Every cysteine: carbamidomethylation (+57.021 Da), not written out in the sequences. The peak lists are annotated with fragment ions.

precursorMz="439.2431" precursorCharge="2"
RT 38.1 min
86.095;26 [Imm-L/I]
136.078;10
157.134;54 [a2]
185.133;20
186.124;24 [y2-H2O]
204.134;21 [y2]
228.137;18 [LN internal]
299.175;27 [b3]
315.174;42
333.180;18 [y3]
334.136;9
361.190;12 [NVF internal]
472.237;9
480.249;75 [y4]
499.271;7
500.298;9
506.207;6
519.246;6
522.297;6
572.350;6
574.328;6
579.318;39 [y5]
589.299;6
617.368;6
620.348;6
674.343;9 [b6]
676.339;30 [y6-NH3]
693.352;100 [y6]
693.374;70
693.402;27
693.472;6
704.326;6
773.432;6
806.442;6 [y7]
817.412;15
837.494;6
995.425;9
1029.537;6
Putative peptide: ALNVFEGK, probability 99%
Modifications: none; Elemental formula: C40H64N10O12; Calculated monoisotopic mass: 876.4705 Da; Stretches of unproven order: G7-K8

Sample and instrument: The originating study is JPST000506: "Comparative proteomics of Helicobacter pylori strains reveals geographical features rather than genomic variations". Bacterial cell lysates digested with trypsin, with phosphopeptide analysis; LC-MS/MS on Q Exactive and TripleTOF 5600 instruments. The sample: organism: Helicobacter pylori. Digested with trypsin.